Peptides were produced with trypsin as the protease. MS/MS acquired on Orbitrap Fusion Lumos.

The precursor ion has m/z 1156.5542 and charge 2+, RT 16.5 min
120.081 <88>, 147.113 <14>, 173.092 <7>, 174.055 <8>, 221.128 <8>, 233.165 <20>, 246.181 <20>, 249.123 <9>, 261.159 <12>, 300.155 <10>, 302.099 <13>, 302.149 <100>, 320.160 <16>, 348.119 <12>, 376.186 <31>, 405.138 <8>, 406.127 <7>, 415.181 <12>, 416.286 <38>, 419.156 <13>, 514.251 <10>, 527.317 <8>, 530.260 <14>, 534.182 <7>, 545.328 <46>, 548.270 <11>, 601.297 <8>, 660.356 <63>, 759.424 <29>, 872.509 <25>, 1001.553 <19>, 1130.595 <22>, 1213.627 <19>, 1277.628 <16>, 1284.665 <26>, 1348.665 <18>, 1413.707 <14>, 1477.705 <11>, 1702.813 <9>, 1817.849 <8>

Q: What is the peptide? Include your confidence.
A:
1. ATFLDTWEAM[Oxidation]EELVDEGLVK (99%)

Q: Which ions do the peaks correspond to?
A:
120.081: imm F
147.113: y1
173.092: b2
221.128: int TF-CO
233.165: int FL-CO
246.181: y2
249.123: int TF
261.159: int FL
300.155: int EGL
302.099: int DEG
302.149: b3-H2O
320.160: b3
348.119: int EAM[Oxidation]
376.186: int FLD
406.127: int M[Oxidation]EE
415.181: int DEGL
416.286: y4
527.317: y5-H2O
530.260: b5-H2O
545.328: y5
548.270: b5
660.356: y6
759.424: y7
872.509: y8
1001.553: y9
1130.595: y10
1213.627: y11-CH4SO
1277.628: y11
1284.665: y12-CH4SO
1348.665: y12
1413.707: y13-CH4SO
1477.705: y13

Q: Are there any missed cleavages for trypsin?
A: No.